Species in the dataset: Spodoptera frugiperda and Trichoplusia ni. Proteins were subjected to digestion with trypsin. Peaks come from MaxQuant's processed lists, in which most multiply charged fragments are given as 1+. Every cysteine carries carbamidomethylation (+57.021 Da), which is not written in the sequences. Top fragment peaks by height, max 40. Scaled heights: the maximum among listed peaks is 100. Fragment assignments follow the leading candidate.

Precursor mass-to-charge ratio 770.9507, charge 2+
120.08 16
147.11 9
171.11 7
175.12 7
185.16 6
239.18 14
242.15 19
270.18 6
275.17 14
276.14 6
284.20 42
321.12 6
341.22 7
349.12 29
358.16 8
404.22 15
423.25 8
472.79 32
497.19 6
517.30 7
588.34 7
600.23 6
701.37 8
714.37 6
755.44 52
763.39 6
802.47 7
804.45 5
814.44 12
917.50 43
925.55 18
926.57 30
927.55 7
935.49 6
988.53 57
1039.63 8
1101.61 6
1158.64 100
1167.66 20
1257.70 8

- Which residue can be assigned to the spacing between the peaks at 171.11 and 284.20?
  Peak-to-peak difference 113.09; matches leucine or isoleucine (L/I), residue mass 113.08.

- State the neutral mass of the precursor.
  Using (m/z − 1.00728) × 2, the mass is 1539.887 Da.

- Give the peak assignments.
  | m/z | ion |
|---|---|
| 147.11 | y1 +K |
| 275.17 | y3 +GA |
| 404.22 | y4 +E |
| 517.30 | y5 +I |
| 588.34 | y6 +A |
| 802.47 | y8 +TL |
| 917.50 | y9 +N[Deamidated] |
| 988.53 | y10 +A |
| 1101.61 | y11 +L |
| 1158.64 | y12 +G |
| 1257.70 | y13 +V |
| 171.11 | b2 +LG |
| 284.20 | b3 +L |
| 242.15 | internal GLA |
| 270.18 | internal GLV |
| 341.22 | internal VGLA |

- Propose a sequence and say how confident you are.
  {"LGLVGLAN[Deamidated]TLAIEGAK": 0.99}

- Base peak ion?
  The ion y12 gives the peak at m/z 1158.64; it corresponds to the last 12 residues (GLANTLAIEGAK), charge 1+.

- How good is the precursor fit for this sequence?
  Referenced to the computed m/z of 770.9509, the error is -0.2 ppm.

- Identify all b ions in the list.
  b2 and b3.